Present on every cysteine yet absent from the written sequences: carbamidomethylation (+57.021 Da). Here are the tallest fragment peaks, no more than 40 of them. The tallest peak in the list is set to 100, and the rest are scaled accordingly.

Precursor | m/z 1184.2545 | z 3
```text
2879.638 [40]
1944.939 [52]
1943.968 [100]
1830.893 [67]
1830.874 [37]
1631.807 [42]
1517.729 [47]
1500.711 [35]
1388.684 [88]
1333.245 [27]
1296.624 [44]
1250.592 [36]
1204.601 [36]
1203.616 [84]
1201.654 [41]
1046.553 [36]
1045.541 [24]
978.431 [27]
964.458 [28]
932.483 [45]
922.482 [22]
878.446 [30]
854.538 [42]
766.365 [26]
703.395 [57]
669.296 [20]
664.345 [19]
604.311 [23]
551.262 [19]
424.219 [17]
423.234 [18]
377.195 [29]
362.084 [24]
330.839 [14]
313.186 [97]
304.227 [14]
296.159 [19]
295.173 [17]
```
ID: QLAQIDGTLNTIDSHIEALENAGTNVEVLNAMR [probable, 90%]
Modifications: none
Precursor error: -8.9 ppm
Bond coverage: 9 of 32
Observed mass: 3549.742 Da
Order not fixed by the main ion series: Q1-A3, Q4-H15, E17-L19, N21-A22, G23-T24, N25-E27, V28-N30, A31-R33
Peaks accounted for:
```text
2879.638 [40] <none>
1944.939 [52] <none>
1943.968 [100] <y18+>
1830.893 [67] <y17+>
1830.874 [37] <none>
1631.807 [42] <none>
1517.729 [47] <y14+>
1500.711 [35] <y14-NH3+>
1388.684 [88] <y13+>
1333.245 [27] <none>
1296.624 [44] <none>
1250.592 [36] <none>
1204.601 [36] <none>
1203.616 [84] <y11+>
1201.654 [41] <none>
1046.553 [36] <none>
1045.541 [24] <y9+>
978.431 [27] <none>
964.458 [28] <none>
932.483 [45] <none>
922.482 [22] <none>
878.446 [30] <none>
854.538 [42] <none>
766.365 [26] <none>
703.395 [57] <y6+>
669.296 [20] <none>
664.345 [19] <none>
604.311 [23] <none>
551.262 [19] <none>
424.219 [17] <b4-NH3+>
423.234 [18] <b4-H2O+>
377.195 [29] <y3+>
362.084 [24] <none>
330.839 [14] <none>
313.186 [97] <b3+>
304.227 [14] <none>
296.159 [19] <b3-NH3+>
295.173 [17] <b3-H2O+>
```

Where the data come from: Sample: Schistosoma mansoni. The sample: material: male posterior third (back end); time: adult, 45 days after mouse infection; sex: male. Enzymatic digestion was performed using trypsin.